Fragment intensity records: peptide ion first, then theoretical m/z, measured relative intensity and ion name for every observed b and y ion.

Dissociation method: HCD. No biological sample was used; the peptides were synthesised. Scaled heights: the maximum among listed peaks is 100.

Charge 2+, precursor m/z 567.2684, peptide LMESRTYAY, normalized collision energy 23
1. (182.08, 31) (y1)
2. (245.13, 24) (b2)
3. (253.12, 22) (y2)
4. (359.68, 1) (b6++)
5. (374.17, 4) (b3)
6. (416.18, 1) (y3)
7. (441.21, 3) (b7++)
8. (445.21, 1) (y7++)
9. (476.73, 10) (b8++)
10. (510.73, 7) (y8++)
11. (617.31, 3) (b5)
12. (673.33, 3) (y5)
13. (718.36, 5) (b6)
14. (760.36, 19) (y6)
15. (881.42, 24) (b7)
16. (889.41, 100) (y7)
17. (952.46, 41) (b8)
18. (1020.45, 23) (y8)

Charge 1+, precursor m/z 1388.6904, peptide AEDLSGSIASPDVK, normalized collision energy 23
1. (246.18, 7) (y2)
2. (458.26, 84) (y4)
3. (545.29, 62) (y5)
4. (616.33, 61) (y6)
5. (660.28, 11) (b7)
6. (729.41, 12) (y7)
7. (773.37, 21) (b8)
8. (816.45, 7) (y8)
9. (844.40, 23) (b9)
10. (873.47, 15) (y9)
11. (931.44, 65) (b10)
12. (960.50, 16) (y10)
13. (1073.58, 63) (y11)
14. (1143.52, 100) (b12)
15. (1188.61, 24) (y12)
16. (1242.58, 47) (b13)

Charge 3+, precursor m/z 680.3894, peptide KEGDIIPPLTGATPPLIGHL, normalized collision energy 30
1. (132.10, 39) (y1)
2. (258.14, 3) (b2)
3. (269.16, 10) (y2)
4. (325.21, 2) (y6++)
5. (326.18, 11) (y3)
6. (328.68, 4) (b6++)
7. (373.73, 52) (y7++)
8. (377.21, 36) (b7++)
9. (424.26, 5) (y8++)
10. (425.74, 18) (b8++)
11. (430.19, 6) (b4)
12. (439.27, 6) (y4)
13. (482.28, 3) (b9++)
14. (532.80, 5) (b10++)
15. (538.81, 6) (y11++)
16. (543.28, 13) (b5)
17. (561.31, 9) (b11++)
18. (596.83, 5) (b12++)
19. (647.36, 8) (b13++)
20. (649.40, 23) (y6)
21. (656.36, 91) (b6)
22. (692.40, 30) (y14++)
23. (746.46, 100) (y7)
24. (753.41, 10) (b7)
25. (847.50, 21) (y8)
26. (891.51, 5) (y18++)
27. (918.54, 7) (y9)
28. (954.53, 10) (b19++)
29. (963.55, 25) (b9)
30. (975.56, 15) (y10)
31. (1064.60, 6) (b10)
32. (1076.61, 11) (y11)
33. (1121.62, 4) (b11)
34. (1192.66, 3) (b12)
35. (1293.70, 5) (b13)

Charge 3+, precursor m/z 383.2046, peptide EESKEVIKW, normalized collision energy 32
1. (205.10, 40) (y1)
2. (223.64, 3) (y3++)
3. (333.19, 100) (y2)
4. (401.74, 5) (y6++)
5. (445.26, 11) (y7++)
6. (446.28, 33) (y3)
7. (474.22, 4) (b4)
8. (545.34, 8) (y4)
9. (674.39, 14) (y5)

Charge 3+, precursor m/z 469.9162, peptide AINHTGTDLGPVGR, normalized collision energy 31
1. (175.12, 14) (y1)
2. (185.13, 12) (b2)
3. (214.63, 45) (y4++)
4. (232.14, 13) (y2)
5. (243.15, 5) (y5++)
6. (331.21, 27) (y3)
7. (405.69, 15) (b8++)
8. (428.26, 76) (y4)
9. (436.23, 7) (b4)
10. (436.24, 7) (y9++)
11. (485.28, 100) (y5)
12. (537.28, 7) (b5)
13. (594.30, 6) (b6)
14. (598.37, 12) (y6)
15. (612.31, 7) (y12++)
16. (695.35, 6) (b7)
17. (810.37, 65) (b8)
18. (923.46, 10) (b9)
19. (972.51, 5) (y10)
20. (980.48, 8) (b10)

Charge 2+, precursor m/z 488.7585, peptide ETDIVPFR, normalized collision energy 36
1. (175.12, 28) (y1)
2. (231.10, 2) (b2)
3. (259.66, 1) (y4++)
4. (322.19, 5) (y2)
5. (346.12, 6) (b3)
6. (419.24, 100) (y3)
7. (459.21, 1) (b4)
8. (518.31, 50) (y4)
9. (631.39, 21) (y5)
10. (746.42, 23) (y6)
11. (847.47, 2) (y7)

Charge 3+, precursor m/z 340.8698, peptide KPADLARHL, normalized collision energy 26
1. (132.10, 6) (y1)
2. (206.61, 1) (b4++)
3. (226.15, 1) (b2)
4. (248.65, 1) (y4++)
5. (269.16, 5) (y2)
6. (305.20, 13) (y5++)
7. (362.71, 5) (y6++)
8. (376.72, 2) (b7++)
9. (398.23, 13) (y7++)
10. (412.22, 7) (b4)
11. (425.26, 8) (y3)
12. (445.25, 7) (b8++)
13. (446.75, 100) (y8++)
14. (496.30, 25) (y4)
15. (525.30, 2) (b5)
16. (596.34, 1) (b6)
17. (609.38, 18) (y5)
18. (724.41, 42) (y6)
19. (752.44, 1) (b7)
20. (795.45, 39) (y7)

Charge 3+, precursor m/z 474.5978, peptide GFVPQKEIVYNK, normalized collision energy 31
1. (147.11, 15) (y1)
2. (205.10, 59) (b2)
3. (261.16, 26) (y2)
4. (304.17, 6) (b3)
5. (424.22, 29) (y3)
6. (447.26, 2) (y7++)
7. (511.29, 5) (y8++)
8. (523.29, 23) (y4)
9. (559.81, 100) (y9++)
10. (609.35, 16) (y10++)
11. (636.37, 13) (y5)
12. (657.37, 1) (b6)
13. (765.41, 18) (y6)
14. (786.41, 9) (b7)
15. (893.51, 37) (y7)
16. (899.50, 4) (b8)
17. (1021.57, 12) (y8)